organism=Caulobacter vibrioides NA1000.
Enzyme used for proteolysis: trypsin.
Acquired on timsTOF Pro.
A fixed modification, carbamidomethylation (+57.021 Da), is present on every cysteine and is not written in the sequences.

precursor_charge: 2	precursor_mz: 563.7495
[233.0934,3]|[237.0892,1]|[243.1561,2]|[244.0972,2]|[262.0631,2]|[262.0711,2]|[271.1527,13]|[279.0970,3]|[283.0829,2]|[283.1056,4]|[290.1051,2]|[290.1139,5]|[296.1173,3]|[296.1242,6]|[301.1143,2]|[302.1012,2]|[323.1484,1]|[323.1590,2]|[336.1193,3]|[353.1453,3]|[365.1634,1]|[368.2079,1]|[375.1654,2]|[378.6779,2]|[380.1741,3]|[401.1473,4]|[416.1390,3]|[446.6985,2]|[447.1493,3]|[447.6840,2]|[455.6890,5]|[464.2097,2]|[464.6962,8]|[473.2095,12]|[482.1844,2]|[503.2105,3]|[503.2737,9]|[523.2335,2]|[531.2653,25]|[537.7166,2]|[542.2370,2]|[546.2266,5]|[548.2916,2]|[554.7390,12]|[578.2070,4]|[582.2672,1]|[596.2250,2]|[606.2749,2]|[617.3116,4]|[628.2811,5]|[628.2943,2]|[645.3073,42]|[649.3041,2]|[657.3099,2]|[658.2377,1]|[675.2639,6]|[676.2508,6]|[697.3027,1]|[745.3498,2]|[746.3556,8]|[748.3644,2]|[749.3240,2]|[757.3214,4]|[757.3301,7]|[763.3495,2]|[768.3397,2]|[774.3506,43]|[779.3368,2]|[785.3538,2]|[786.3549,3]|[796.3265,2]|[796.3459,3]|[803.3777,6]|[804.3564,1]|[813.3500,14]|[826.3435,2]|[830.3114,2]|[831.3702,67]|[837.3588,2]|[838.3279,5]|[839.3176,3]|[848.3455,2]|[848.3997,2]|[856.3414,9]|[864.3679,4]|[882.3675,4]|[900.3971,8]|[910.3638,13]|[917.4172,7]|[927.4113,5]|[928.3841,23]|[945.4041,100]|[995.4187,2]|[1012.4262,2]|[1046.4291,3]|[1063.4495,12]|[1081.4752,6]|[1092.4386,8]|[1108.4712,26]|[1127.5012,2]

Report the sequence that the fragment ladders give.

The neutral mass of the precursor (m/z 563.7495, 2+) is 1125.484 Da.

y series, read from the C-terminus, starting from water plus a proton (19.018):
y2 296.1242: +277.1064 = possibly N + Y (order not shown)
y3 353.1453: +57.0211 = G
y4 482.1844: +129.0391 = E
y5 596.2250: +114.0406 = N
y7 856.3414: +260.1164 = possibly L/I + M(+15.99), or P + Y (order not shown)
Beyond the last y ion, up to the whole peptide (MH+): 270.15 = possibly N + R (order not shown)

b series | from N-terminus | start H+ (1.007):
b ion 271.1527: +270.1454 = possibly N + R (order not shown)
b ion 368.2079: +97.0552 = P
b ion 531.2653: +163.0574 = Y
b ion 645.3073: +114.0420 = N
b ion 774.3506: +129.0433 = E
b ion 831.3702: +57.0196 = G
b ion 945.4041: +114.0339 = N
Gap from the last b ion to MH+ - H2O: 163.08 = Y

These steps get as far as {270.1454}PYNEGNY, leaving the gaps open.

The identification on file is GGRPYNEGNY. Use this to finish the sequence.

270.1454 Da is GGR, whose residues add up to 270.144.
Peptide mass: 1125.484 Da (calculated).

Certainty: high, 99%
Peaks accounted for:
- a3, 243.1561
- b3, 271.1527
- y2-NH3, 279.0970
- y2, 296.1242
- int. NEG, 301.1143
- b6++, 323.1590
- y3-NH3, 336.1193
- y3, 353.1453
- b4, 368.2079
- int. PYN, 375.1654
- b7-H2O++, 378.6779
- b9-H2O++, 464.2097
- b9-NH3++, 464.6962
- b9++, 473.2095
- y4, 482.1844
- a5, 503.2737
- b5, 531.2653
- p-H2O++, 554.7390
- y5, 596.2250
- a6, 617.3116
- b6-NH3, 628.2811
- b6, 645.3073
- a7, 746.3556
- b7-NH3, 757.3301
- b7, 774.3506
- a8, 803.3777
- b8-H2O, 813.3500
- b8, 831.3702
- y7-H2O, 838.3279
- y7-NH3, 839.3176
- y7, 856.3414
- a9, 917.4172
- b9-H2O, 927.4113
- b9-NH3, 928.3841
- b9, 945.4041
- y8-NH3, 995.4187